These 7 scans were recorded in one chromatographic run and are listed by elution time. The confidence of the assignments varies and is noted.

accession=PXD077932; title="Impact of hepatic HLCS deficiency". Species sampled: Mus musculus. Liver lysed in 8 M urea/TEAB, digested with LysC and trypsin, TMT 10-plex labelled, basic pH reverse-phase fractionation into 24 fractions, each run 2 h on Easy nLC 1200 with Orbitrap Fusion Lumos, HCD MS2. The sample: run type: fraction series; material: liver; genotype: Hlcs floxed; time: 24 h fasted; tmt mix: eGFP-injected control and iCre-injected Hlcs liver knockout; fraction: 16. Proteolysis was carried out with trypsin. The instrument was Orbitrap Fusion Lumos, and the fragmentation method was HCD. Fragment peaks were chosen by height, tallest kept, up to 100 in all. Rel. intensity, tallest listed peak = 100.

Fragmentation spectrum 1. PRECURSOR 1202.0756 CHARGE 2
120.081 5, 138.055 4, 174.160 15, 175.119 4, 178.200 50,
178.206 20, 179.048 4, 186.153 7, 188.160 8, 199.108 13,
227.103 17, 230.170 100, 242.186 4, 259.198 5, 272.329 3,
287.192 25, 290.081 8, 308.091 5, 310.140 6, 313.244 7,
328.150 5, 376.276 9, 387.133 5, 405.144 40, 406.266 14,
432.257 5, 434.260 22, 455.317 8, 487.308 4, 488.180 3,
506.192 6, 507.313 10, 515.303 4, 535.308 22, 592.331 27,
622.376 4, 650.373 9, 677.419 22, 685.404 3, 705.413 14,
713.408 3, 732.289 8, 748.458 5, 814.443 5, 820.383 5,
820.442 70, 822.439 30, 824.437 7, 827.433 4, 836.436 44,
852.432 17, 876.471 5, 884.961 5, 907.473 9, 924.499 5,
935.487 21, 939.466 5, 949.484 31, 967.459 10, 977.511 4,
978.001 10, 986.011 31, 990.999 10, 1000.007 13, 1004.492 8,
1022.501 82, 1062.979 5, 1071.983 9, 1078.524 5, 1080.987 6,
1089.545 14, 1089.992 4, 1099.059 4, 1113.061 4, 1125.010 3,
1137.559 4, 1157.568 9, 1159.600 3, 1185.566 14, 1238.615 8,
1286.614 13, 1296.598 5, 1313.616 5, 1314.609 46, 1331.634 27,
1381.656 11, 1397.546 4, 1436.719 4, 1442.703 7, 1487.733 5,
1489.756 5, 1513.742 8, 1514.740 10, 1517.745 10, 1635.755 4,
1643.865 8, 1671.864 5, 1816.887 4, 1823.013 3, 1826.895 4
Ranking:
- (tmt)-GFTGIDSDYEK(tmt)PETPEC(cam) [0.99]
Modified residues: a TMT 6/10/11-plex tag on the N-terminus, a TMT 6/10/11-plex tag on K11 and carbamidomethylation on C17
Calculated monoisotopic mass: 2402.1354 Da
Order not fixed by the main ion series: none
Peak annotations: 120.081: immonium F, 179.048: y1, 199.108: TP internal, 227.103: PE internal, 230.170: intact tag, 259.198: a1, 287.192: b1, 290.081: y2-H2O, 308.091: y2, 310.140: PET-H2O internal, 328.150: PET internal, 387.133: y3-H2O, 405.144: y3, 406.266: a2, 434.260: b2, 455.317: K(tmt)P internal, 487.308: EK(tmt) internal, 488.180: y4-H2O, 506.192: y4, 507.313: a3, 535.308: b3, 592.331: b4, 650.373: YEK(tmt) internal, 677.419: a5, 685.404: K(tmt)PET internal, 705.413: b5, 713.408: EK(tmt)PE internal, 732.289: y6, 820.442: b6, 827.433: b11-H2O 2+, 836.436: b11 2+, 884.961: b12 2+, 907.473: b7, 949.484: b13 2+, 990.999: b14-H2O 2+, 1000.007: b14 2+, 1004.492: b8-H2O, 1022.501: b8, 1089.545: y7, 1113.061: b16 2+, 1157.568: a9, 1185.566: b9, 1286.614: a10, 1296.598: b10-H2O, 1314.609: b10, 1381.656: y9, 1643.865: a11, 1671.864: b11

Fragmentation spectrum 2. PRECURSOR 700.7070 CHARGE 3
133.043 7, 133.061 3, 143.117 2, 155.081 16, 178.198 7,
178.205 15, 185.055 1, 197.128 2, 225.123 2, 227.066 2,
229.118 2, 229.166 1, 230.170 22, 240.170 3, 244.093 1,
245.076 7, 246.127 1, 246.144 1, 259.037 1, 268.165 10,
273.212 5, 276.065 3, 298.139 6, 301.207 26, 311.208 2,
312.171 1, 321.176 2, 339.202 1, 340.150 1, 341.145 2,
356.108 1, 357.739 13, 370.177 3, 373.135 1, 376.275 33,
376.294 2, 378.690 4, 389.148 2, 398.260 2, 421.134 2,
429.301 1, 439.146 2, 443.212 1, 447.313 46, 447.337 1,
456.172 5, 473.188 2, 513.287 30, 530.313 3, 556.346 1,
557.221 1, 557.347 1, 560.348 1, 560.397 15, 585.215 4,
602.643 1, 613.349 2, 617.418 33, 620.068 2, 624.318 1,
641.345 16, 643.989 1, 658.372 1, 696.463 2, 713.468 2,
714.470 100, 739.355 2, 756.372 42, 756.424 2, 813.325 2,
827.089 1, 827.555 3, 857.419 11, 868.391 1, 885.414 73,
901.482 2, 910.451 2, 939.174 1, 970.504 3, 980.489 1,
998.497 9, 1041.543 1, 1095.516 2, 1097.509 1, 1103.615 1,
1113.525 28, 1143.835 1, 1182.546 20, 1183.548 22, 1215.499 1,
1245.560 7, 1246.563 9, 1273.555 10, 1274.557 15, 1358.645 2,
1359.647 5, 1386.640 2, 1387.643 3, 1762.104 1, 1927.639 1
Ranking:
- (tmt)-APDQDEIDC(cam)LPGLAK(tmt) [0.99]
Modified residues: a TMT 6/10/11-plex tag on the N-terminus, carbamidomethylation on C9 and a TMT 6/10/11-plex tag on K15
Calculated monoisotopic mass: 2099.0975 Da
Species: Mus musculus
Order not fixed by the main ion series: none
Peak annotations: 133.043: immonium C(cam), 155.081: PG internal, 227.066: DE-H2O internal, 229.118: ID internal, 230.170: intact tag, 244.093: DQ internal, 245.076: DE internal, 268.165: LPG internal, 273.212: a1, 276.065: DC(cam) internal, 301.207: b1, 339.202: PGLA internal, 341.145: PDQ internal, 357.739: y5 2+, 373.135: QDE internal, 376.275: y1, 389.148: IDC(cam) internal, 398.260: b2, 429.301: y2-H2O, 447.313: y2, 456.172: PDQD internal, 473.188: DEID internal, 513.287: b3, 560.397: y3, 585.215: PDQDE internal, 613.349: a4, 617.418: y4, 624.318: b4-NH3, 641.345: b4, 714.470: y5, 756.372: b5, 827.555: y6, 857.419: a6, 868.391: b6-NH3, 885.414: b6, 970.504: a7, 980.489: b7-H2O, 998.497: b7, 1095.516: b8-H2O, 1113.525: b8, 1245.560: a9, 1246.563: a9 iso1, 1273.555: b9, 1274.557: b9 iso1, 1358.645: a10, 1386.640: b10, 1387.643: b10 iso1

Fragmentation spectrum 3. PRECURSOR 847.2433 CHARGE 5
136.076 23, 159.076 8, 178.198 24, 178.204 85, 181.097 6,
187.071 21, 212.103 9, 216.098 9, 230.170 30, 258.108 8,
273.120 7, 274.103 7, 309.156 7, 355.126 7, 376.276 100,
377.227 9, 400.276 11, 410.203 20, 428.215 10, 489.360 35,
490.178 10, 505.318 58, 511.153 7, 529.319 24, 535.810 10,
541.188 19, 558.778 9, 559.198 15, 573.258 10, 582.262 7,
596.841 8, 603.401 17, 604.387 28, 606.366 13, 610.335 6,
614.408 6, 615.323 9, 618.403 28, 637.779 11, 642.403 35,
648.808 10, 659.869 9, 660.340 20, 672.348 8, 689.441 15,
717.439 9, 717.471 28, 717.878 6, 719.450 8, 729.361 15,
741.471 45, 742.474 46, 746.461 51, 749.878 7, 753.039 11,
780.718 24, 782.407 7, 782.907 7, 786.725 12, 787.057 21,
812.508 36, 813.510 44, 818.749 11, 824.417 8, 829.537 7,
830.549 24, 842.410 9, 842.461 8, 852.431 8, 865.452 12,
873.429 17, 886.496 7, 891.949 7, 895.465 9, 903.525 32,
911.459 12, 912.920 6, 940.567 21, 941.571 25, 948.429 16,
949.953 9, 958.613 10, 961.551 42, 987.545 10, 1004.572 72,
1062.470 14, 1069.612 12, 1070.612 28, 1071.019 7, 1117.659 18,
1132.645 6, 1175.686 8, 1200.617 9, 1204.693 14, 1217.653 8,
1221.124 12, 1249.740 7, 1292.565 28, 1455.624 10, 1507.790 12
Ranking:
- (tmt)-VISH(ox)AISEHVEDAGVHSGDATLM(ox)LPTQTISQGAIEK(tmt) [0.30]
- something else [0.70]
Peak annotations: 230.170: intact tag, 273.120: SQG internal, 376.276: y1, 377.227: b5 2+, 428.215: PTQT internal, 505.318: y2, 610.335: b9 2+, 618.403: y3, 659.869: b10 2+, 689.441: y4, 729.361: b19 3+, 746.461: y5, 753.039: b20 3+, 786.725: b21 3+, 787.057: b21 3+ iso1, 824.417: b22 3+, 873.429: b23 3+, 895.465: b15 2+, 961.551: y7, 1175.686: y9

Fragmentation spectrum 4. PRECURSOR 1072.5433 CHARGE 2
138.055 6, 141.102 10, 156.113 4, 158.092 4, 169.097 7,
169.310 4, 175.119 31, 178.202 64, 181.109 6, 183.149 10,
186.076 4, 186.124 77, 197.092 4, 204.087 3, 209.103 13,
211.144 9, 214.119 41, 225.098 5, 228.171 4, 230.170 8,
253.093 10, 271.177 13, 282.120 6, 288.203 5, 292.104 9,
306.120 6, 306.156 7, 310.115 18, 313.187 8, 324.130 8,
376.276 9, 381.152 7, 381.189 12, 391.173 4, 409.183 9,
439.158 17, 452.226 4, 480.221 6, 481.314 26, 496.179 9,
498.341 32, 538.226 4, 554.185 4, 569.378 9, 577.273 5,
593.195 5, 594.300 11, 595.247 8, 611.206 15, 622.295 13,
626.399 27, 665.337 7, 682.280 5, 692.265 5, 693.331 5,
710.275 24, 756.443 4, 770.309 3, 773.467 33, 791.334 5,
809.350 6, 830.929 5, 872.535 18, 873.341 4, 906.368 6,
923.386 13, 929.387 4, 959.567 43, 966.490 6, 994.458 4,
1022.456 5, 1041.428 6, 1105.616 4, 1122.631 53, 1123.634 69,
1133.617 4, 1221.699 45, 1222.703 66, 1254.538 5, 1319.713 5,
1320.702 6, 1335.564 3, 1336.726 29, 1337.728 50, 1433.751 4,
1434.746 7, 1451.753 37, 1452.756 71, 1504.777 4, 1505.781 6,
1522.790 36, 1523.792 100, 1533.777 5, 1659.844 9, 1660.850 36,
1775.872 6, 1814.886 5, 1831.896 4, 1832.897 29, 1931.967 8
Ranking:
- NVVGDHADDVYSVFGAPILR [0.99]
Modified residues: none
Calculated monoisotopic mass: 2143.0698 Da
Species: Mus musculus
Order not fixed by the main ion series: N1-V2, G4-D5, P17-I18
Peak annotations: 141.102: AP-CO internal, 158.092: y1-NH3, 169.097: AP internal, 175.119: y1, 181.109: HA-CO internal, 183.149: PI-CO internal, 186.124: a2, 197.092: b2-NH3, 209.103: HA internal, 211.144: PI internal, 214.119: b2, 225.098: DH-CO internal, 253.093: DH internal, 271.177: y2-NH3, 288.203: y2, 310.115: GDH internal, 313.187: b3, 324.130: DHA internal, 381.152: GDHA internal, 409.183: VGDH internal, 439.158: DHAD internal, 481.314: y4-NH3, 498.341: y4, 569.378: y5, 594.300: a6, 622.295: b6, 626.399: y6, 665.337: a7, 693.331: b7, 756.443: y7-NH3, 773.467: y7, 791.334: b8-NH3, 872.535: y8, 923.386: b9, 959.567: y9, 994.458: a10, 1022.456: b10, 1122.631: y10, 1123.634: y10 iso1, 1221.699: y11, 1222.703: y11 iso1, 1254.538: b12-H2O, 1336.726: y12, 1433.751: y13-H2O, 1451.753: y13, 1504.777: y14-H2O, 1505.781: y14-H2O iso1, 1522.790: y14, 1659.844: y15, 1814.886: y17-NH3, 1831.896: y17

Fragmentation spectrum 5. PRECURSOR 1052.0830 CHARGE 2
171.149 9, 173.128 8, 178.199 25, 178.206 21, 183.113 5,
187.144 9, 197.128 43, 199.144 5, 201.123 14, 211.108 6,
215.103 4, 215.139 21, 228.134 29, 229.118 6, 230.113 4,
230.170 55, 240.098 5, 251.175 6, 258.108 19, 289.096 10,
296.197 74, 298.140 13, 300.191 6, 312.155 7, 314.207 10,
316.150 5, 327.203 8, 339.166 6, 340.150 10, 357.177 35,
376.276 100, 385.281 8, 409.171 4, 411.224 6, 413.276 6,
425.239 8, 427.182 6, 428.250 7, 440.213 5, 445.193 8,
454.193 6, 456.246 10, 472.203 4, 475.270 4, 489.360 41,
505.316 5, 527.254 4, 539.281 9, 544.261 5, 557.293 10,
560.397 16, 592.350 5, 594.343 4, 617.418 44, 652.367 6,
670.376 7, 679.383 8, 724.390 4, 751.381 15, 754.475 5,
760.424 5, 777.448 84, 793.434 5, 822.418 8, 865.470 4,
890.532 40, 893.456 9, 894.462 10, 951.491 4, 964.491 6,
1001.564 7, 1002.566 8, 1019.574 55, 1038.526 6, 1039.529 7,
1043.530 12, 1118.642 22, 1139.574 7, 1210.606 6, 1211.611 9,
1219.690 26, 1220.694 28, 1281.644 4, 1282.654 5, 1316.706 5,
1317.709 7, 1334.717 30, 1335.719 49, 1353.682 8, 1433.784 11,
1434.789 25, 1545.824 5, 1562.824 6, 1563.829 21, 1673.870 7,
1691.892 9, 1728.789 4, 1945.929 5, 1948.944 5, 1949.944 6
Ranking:
- ITVVQEVDTVEIC(cam)GALK(tmt) [0.99]
Modified residues: carbamidomethylation on C13 and a TMT 6/10/11-plex tag on K17
Calculated monoisotopic mass: 2102.1496 Da
Species: Mus musculus
Order not fixed by the main ion series: I1-T2
Peak annotations: 171.149: VV-CO internal, 173.128: TV-CO internal, 183.113: TV-H2O internal, 187.144: a2, 197.128: b2-H2O, 199.144: VV internal, 201.123: TV internal, 211.108: EV-H2O internal, 215.103: VD internal, 215.139: b2, 228.134: VQ internal, 229.118: EV internal, 230.113: QE-CO internal, 230.170: intact tag, 240.098: QE-H2O internal, 258.108: QE internal, 289.096: C(cam)GA internal, 296.197: b3-H2O, 298.140: VDT-H2O internal, 300.191: TVV internal, 314.207: b3, 316.150: VDT internal, 327.203: VVQ internal, 339.166: VQE-H2O internal, 357.177: VQE internal, 376.276: y1, 385.281: a4, 413.276: b4, 428.250: TVVQ internal, 445.193: EVDT internal, 456.246: VVQE internal, 472.203: QEVD internal, 489.360: y2, 560.397: y3, 617.418: y4, 652.367: b6-H2O, 670.376: b6, 760.424: y5-NH3, 777.448: y5, 890.532: y6, 1001.564: y7-H2O, 1002.566: y7-H2O iso1, 1019.574: y7, 1118.642: y8, 1219.690: y9, 1220.694: y9 iso1, 1316.706: y10-H2O, 1317.709: y10-H2O iso1, 1334.717: y10, 1335.719: y10 iso1, 1433.784: y11, 1562.824: y12, 1673.870: y13-NH3

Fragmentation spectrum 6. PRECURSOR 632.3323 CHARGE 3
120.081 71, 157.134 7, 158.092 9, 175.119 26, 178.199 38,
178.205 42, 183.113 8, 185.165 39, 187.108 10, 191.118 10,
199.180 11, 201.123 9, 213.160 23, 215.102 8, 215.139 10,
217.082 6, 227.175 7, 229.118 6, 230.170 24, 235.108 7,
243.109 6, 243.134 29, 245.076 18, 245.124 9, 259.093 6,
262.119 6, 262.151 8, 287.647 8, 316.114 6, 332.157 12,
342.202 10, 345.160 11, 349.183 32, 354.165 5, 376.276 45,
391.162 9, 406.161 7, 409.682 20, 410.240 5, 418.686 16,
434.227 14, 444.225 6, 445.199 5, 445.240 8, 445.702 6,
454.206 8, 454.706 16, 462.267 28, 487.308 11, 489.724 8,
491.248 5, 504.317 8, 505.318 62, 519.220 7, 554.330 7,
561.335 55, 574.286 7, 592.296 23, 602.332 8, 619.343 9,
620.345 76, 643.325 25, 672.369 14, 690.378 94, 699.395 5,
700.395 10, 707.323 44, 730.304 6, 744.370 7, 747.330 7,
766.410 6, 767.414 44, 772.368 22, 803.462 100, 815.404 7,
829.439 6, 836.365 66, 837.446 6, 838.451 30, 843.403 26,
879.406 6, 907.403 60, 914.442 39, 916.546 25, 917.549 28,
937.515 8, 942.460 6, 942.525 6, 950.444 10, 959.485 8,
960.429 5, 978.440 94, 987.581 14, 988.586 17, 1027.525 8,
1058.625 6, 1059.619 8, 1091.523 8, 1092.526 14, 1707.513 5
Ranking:
- (tmt)-GM(ox)GTDEAAIIEVLSSR as its M+1 isotope [0.99]
Modified residues: a TMT 6/10/11-plex tag on the N-terminus and oxidation on M2
Calculated monoisotopic mass: 1892.9716 Da
Species: Mus musculus
Order not fixed by the main ion series: G1-M2
Peak annotations: 158.092: y1-NH3, 175.119: y1, 183.113: LS-H2O internal, 185.165: VL-CO internal, 199.180: II-CO internal, 201.123: LS internal, 213.160: VL internal, 215.139: IE-CO internal, 217.082: TD internal, 227.175: II internal, 229.118: EV internal, 230.170: intact tag, 243.134: IE internal, 245.076: DE internal, 245.124: y2-NH3, 262.151: y2, 316.114: DEA internal, 332.157: y3-NH3, 342.202: IEV internal, 349.183: y3, 434.227: b2, 445.240: y4-NH3, 462.267: y4, 491.248: b3, 561.335: y5, 574.286: b4-H2O, 592.296: b4, 643.325: b5-CH4SO, 672.369: y6-H2O, 690.378: y6, 707.323: b5, 772.368: b6-CH4SO, 803.462: y7, 836.365: b6, 843.403: b7-CH4SO, 879.406: a7, 907.403: b7, 914.442: b8-CH4SO, 916.546: y8, 917.549: y8 iso1, 950.444: a8, 960.429: b8-H2O, 978.440: b8, 987.581: y9, 988.586: y9 iso1, 1027.525: b9-CH4SO, 1058.625: y10, 1059.619: y10 iso1, 1091.523: b9, 1092.526: b9 iso1

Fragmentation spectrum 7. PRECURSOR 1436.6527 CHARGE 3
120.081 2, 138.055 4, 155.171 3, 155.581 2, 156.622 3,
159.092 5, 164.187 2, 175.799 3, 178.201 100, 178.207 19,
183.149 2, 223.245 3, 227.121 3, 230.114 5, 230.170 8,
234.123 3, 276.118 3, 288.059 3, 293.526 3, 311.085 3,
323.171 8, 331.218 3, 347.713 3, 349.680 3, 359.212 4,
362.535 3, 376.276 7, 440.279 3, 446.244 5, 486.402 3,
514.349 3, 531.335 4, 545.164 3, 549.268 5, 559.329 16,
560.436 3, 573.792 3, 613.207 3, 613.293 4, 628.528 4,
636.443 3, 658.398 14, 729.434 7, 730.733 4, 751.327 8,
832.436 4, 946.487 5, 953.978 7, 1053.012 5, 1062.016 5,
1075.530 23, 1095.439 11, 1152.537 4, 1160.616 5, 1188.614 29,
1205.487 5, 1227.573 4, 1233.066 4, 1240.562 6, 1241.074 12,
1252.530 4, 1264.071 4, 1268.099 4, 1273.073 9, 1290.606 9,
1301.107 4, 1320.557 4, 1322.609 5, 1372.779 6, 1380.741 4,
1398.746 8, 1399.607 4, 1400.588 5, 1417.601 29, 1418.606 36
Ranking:
- (tmt)-ESLVAGC(cam)ELPLHQENSEM(ox)C(cam)NVVFPPQPESDNSGGWF as its M+2 isotope [0.80]
- (tmt)-ESLVAGC(cam)ELPLHQENSEM(ox)C(cam)N(deam)VVFPPQPESDNSGGWF as its M+1 isotope [0.10]
Species: Mus musculus
Peak annotations (best match): 120.081: immonium F, 159.092: immonium W, 230.170: intact tag, 323.171: PPQ internal, 331.218: a1, 359.212: b1, 446.244: b2, 531.335: a3, 549.268: PPQPE internal, 559.329: b3, 658.398: b4, 729.434: b5, 832.436: b13 2+, 946.487: b7, 953.978: b15 2+, 1053.012: b17-H2O 2+, 1062.016: b17 2+, 1075.530: b8, 1095.439: y10, 1160.616: a9, 1188.614: b9, 1205.487: y11-H2O, 1320.557: y12, 1380.741: b11-H2O, 1398.746: b11, 1417.601: y13, 1418.606: y13 iso1